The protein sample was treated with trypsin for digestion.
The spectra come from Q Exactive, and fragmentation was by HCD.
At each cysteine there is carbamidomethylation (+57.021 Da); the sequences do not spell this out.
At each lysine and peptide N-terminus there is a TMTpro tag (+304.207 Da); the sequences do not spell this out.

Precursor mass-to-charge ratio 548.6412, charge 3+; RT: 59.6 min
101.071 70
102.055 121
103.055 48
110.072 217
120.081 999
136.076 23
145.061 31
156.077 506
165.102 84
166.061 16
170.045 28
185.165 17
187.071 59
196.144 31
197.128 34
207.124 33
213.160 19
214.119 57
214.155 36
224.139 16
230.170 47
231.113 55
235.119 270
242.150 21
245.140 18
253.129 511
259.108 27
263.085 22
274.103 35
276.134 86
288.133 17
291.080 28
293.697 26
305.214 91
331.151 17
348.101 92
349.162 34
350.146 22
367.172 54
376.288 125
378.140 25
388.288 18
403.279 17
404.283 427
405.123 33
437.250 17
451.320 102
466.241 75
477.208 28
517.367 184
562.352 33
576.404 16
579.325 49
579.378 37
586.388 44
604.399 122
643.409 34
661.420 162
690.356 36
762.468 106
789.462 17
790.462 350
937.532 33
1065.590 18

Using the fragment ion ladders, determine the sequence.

At charge 3+, a precursor m/z of 548.6412 gives a neutral mass of 1642.902 Da.

The y ladder begins at 19.018 (water plus a proton) and is read from the C-terminus:
y1 156.077: +137.059 = H
y2 253.129: +97.052 = P
y3 367.172: +114.043 = N
y4 466.241: +99.069 = V
y5 579.325: +113.084 = L/I
Difference between MH+ and the last y ion: 1064.58 = residues not identified by this step

The b ladder begins at 1.007 (a proton) and is read from the N-terminus:
b1 404.283: +403.276 = V with the terminal +304.21
b2 517.367: +113.084 = L/I
b3 604.399: +87.032 = S
b4 661.420: +57.021 = G
b5 790.462: +129.042 = E
b6 937.532: +147.070 = F
b7 1065.590: +128.058 = Q

It matches VLSGEFQIVNPH, which is 1642.900 Da by calculation. Note that the steps do not separate L from I.

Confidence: 99%
Fragment annotation:
Imm-Q 101.071
Imm-E 102.055
Imm-H 110.072
Imm-F 120.081
SG internal 145.061
y(1) 156.077
IV-CO internal 185.165
GE internal 187.071
IV internal 213.160
VN internal 214.119
QI-CO internal 214.155
y(2)-H2O 235.119
QI internal 242.150
y(2) 253.129
SGE internal 274.103
FQ internal 276.134
intact tag 305.214
y(3)-H2O 349.162
y(3)-NH3 350.146
y(3) 367.172
a(1) 376.288
b(1) 404.283
y(4) 466.241
b(2) 517.367
a(3) 576.404
y(5) 579.325
b(3)-H2O 586.388
b(3) 604.399
b(4)-H2O 643.409
b(4) 661.420
y(6)-NH3 690.356
a(5) 762.468
b(5) 790.462
b(6) 937.532
b(7) 1065.590